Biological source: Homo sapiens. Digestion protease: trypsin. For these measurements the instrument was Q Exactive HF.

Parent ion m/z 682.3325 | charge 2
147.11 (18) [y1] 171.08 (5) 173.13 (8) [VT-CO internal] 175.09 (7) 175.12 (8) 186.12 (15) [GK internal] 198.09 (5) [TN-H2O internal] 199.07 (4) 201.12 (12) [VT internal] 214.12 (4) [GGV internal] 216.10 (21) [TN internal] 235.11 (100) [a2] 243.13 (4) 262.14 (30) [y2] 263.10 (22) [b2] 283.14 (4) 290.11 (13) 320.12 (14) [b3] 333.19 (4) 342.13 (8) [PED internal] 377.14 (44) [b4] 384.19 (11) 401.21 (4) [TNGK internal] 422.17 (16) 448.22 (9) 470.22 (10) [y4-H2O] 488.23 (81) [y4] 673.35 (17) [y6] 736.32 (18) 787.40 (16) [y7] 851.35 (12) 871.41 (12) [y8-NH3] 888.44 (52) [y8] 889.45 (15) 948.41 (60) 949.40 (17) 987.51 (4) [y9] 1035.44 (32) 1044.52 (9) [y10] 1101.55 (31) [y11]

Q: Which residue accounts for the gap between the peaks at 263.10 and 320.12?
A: Gap 57.02: glycine (G), residue mass 57.02.

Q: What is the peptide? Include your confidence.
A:
1) DFGGVTNGKPEDK - highly likely, 90%